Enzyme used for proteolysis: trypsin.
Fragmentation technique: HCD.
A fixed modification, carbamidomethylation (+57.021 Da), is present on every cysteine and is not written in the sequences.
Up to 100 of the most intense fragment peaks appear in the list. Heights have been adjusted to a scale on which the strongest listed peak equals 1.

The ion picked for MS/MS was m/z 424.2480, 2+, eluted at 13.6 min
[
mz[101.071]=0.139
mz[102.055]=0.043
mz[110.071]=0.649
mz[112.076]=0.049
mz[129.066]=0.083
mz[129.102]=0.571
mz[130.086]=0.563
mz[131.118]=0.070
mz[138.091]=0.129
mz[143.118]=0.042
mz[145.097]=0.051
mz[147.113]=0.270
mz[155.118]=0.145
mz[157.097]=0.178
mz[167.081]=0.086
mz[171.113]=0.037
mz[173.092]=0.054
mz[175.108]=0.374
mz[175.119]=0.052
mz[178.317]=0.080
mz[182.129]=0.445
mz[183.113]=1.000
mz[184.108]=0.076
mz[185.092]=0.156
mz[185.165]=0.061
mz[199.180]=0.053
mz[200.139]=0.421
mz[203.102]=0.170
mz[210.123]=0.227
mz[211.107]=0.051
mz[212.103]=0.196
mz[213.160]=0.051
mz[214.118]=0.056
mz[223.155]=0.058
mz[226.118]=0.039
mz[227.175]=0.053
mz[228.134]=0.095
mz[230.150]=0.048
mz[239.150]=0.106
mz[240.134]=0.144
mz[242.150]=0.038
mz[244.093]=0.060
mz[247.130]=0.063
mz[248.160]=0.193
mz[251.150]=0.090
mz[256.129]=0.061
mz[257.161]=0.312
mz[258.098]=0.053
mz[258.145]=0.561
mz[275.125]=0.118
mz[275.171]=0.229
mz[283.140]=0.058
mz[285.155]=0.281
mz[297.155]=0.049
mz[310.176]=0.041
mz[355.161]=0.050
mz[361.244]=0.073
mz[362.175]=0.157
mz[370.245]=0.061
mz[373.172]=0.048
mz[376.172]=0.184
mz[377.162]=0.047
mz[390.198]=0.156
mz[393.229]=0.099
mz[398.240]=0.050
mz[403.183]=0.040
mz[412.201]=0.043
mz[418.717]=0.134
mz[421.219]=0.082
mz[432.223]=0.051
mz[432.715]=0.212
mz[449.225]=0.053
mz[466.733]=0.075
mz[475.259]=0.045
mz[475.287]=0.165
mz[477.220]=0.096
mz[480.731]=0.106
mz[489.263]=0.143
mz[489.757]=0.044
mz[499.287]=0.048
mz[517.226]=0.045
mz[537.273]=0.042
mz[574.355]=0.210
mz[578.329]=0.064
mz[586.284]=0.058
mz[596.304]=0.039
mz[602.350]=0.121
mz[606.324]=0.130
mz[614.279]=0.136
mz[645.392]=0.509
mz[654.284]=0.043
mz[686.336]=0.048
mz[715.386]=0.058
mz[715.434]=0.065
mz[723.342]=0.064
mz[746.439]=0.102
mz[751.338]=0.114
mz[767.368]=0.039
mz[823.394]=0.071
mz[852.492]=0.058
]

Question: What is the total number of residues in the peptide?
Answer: It contains 8 residues.

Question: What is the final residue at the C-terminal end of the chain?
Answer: K, that is, lysine.

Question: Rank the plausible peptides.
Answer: TTAVNITK
Estimated confidence: 0.99
Alternative assignments: none

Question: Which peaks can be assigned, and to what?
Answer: 129.102 (y1-H2O); 130.086 (y1-NH3); 147.113 (y1); 175.108 (a2); 185.092 (b2-H2O); 203.102 (b2); 230.150 (y2-H2O); 248.160 (y2); 256.129 (b3-H2O); 285.155 (AVN internal); 361.244 (y3); 398.240 (AVNI internal); 475.287 (y4); 574.355 (y5); 645.392 (y6); 746.439 (y7)
Probable co-eluting peptide: QVPNAGHHHLLVDQK [z=4] - 228.134 (b2); 275.171 (y2); 390.198 (y3); 489.263 (y4); 602.350 (y5); 715.434 (y6); 852.492 (y7)